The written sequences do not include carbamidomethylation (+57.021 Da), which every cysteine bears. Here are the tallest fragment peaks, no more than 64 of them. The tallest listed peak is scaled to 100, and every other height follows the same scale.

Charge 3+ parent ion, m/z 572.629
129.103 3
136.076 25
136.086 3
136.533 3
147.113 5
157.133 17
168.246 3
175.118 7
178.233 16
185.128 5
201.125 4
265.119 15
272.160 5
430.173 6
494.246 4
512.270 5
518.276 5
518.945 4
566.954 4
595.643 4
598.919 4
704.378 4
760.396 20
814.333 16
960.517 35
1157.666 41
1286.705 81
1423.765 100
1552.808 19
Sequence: YEHETELLREQLR
Confidence: probable, 90%
Could also be: none
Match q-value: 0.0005
Identified fragments: 175.118 y1, 1157.666 y9, 1286.705 y10, 1423.765 y11, 1552.808 y12, 518.276 y12+++, 430.173 b3, 265.119 a2, 566.954 p-NH3+++, 136.076 Imm-Y

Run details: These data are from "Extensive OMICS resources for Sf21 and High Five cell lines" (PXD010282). Organisms in this study: Spodoptera frugiperda and Trichoplusia ni. Sample conditions: strain: High Five; material: cells; extract: tryptic peptides, high pH reversed-phase prefractionated; method: MaxQuant Andromeda peak list, HCD FTMS. Enzyme used for proteolysis: trypsin. Peaks come from MaxQuant's processed lists, in which most multiply charged fragments are given as 1+.